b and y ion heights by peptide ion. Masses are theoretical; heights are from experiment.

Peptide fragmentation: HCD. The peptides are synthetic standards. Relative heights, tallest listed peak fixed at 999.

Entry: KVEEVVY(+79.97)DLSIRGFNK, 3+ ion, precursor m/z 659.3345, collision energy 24
147.113 180 y1
228.171 130 b2
261.156 90 y2
357.213 50 b3
367.719 30 y6^2
408.224 30 y3
411.235 200 y7^2
465.246 30 y4
467.777 509 y8^2
486.256 30 b4
585.324 120 b5
621.347 30 y5
646.805 50 y10^2
684.393 120 b6
696.340 240 y11^2
745.874 280 y12^2
756.379 50 b12^2
810.395 270 y13^2
821.463 40 y7
858.424 50 b14^2
874.916 789 y14^2
915.445 260 b15^2
924.451 999 y15^2
1042.449 310 b8
1155.533 40 b9

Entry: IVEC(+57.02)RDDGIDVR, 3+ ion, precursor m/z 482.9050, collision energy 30
175.119 80 y1
213.160 110 b2
274.187 999 y2
389.214 40 y3
553.256 220 y9^2
559.320 90 y5
617.778 959 y10^2
667.312 689 y11^2
674.347 30 y6
789.374 20 y7
945.409 20 b8

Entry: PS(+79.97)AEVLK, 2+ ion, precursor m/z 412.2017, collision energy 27
147.113 999 y1
260.197 539 y2
265.058 180 b2
336.096 50 b3
359.265 270 y3
465.138 480 b4
488.308 130 y4
559.345 340 y5
564.207 609 b5
677.291 80 b6
726.343 360 y6

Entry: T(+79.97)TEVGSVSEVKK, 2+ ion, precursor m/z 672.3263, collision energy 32
147.113 110 y1
275.208 160 y2
283.069 30 b2
374.276 100 y3
466.774 70 y9^2
503.319 20 y4
531.295 60 y10^2
581.819 70 y11^2
590.351 170 y5
689.419 100 y6
776.451 180 y7
833.473 999 y8
932.541 749 y9
1061.584 240 y10
1162.631 280 y11

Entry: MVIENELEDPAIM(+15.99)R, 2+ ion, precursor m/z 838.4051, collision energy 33
175.119 80 y1
231.116 819 b2
322.154 110 y2
344.200 170 b3
435.238 50 y3
473.243 80 b4
506.276 20 y4
587.286 30 b5
603.328 999 y5
716.328 80 b6
718.355 190 y6
847.398 240 y7
960.482 210 y8
1089.525 70 y9
1203.567 120 y10
1332.610 90 y11
1445.694 40 y12

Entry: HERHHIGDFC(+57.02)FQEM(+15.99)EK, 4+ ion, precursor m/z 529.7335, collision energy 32
147.113 80 y1
267.109 40 b2
276.155 20 y2
328.158 120 b8^3
340.650 20 y5^2
349.168 130 b5^2
405.710 120 b6^2
414.184 20 y6^2
423.191 100 y3
434.220 30 b7^2
491.734 999 b8^2
552.233 250 y4
560.269 60 b4
565.268 529 b9^2
645.283 390 b10^2
680.292 190 y5
697.328 90 b5
718.817 60 b11^2
810.412 50 b6
827.360 160 y6
982.460 20 b8

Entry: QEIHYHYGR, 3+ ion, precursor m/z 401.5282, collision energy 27
175.119 80 y1
232.140 230 y2
258.108 30 b2
266.635 490 y4^2
348.167 460 y5^2
395.204 989 y3
416.696 999 y6^2
473.238 250 y7^2
532.263 559 y4
537.759 60 y8^2
695.326 460 y5
832.385 30 y6

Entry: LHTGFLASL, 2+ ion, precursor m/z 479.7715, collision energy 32
110.071 120 H immonium
132.102 649 y1
219.134 999 y2
251.150 310 b2
352.198 150 b3
556.288 400 b5
669.372 470 b6
740.409 330 b7

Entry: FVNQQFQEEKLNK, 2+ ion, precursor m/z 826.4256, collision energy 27
147.113 111 y1
247.144 222 b2
261.156 278 y2
361.187 166 b3
374.240 166 y3
489.246 111 b4
502.335 111 y4
617.304 166 b5
631.377 166 y5
646.336 111 y10^2
703.357 999 y11^2
752.891 111 y12^2
753.373 111 b12^2
760.420 166 y6
764.373 55 b6
888.479 222 y7
1035.547 389 y8
1163.605 278 y9
1291.664 111 y10
1391.695 166 b11
1405.707 222 y11

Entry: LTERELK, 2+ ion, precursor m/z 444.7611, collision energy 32
147.113 360 y1
215.139 110 b2
260.197 130 y2
273.174 20 y4^2
315.166 40 b5^2
337.695 20 y5^2
388.219 280 y6^2
500.283 80 b4
545.341 90 y4
629.325 400 b5
674.383 500 y5
742.409 320 b6
775.431 999 y6

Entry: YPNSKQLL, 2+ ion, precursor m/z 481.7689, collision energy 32
132.102 430 y1
245.186 170 y2
261.123 200 b2
351.711 130 y6^2
373.245 40 y3
375.166 30 b3
400.237 999 y7^2
416.222 250 b7^2
462.198 70 b4
501.340 70 y4
588.372 230 y5
590.293 180 b5
702.414 460 y6
718.352 170 b6
799.467 330 y7
831.436 80 b7

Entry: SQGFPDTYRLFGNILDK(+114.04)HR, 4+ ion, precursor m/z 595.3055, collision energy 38
175.119 450 y1
216.098 589 b2
273.119 320 b3
277.662 90 y3^2
312.178 190 y2
335.175 40 y4^2
391.717 130 y5^2
554.316 719 y3
653.678 180 y15^3
669.343 999 y4
782.427 849 y5
823.450 160 y12^2
873.974 420 y13^2
895.511 110 y6
931.487 470 y14^2
980.013 749 y15^2
1213.644 80 y9
1326.728 40 y10

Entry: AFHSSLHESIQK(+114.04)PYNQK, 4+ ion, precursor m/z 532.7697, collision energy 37
147.113 210 y1
195.111 20 y3^2
219.113 30 b2
275.171 100 y2
325.169 140 y5^2
356.172 200 b3
389.214 310 y3
390.693 160 b7^2
443.204 70 b4
455.214 160 b8^2
498.730 430 b9^2
530.236 50 b5
552.278 260 y4
555.272 100 b10^2
619.302 120 b11^2
643.320 110 b6
649.330 999 y5
780.379 80 b7
909.421 50 b8
996.453 60 b9
1109.537 50 b10
1237.596 30 b11

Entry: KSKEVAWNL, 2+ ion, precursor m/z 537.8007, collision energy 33
132.102 310 y1
216.134 100 b2
246.145 729 y2
344.229 120 b3
432.224 120 y3
472.253 400 b8^2
572.340 460 b5
643.377 779 b6
829.457 999 b7
859.467 40 y7
943.500 310 b8
946.499 160 y8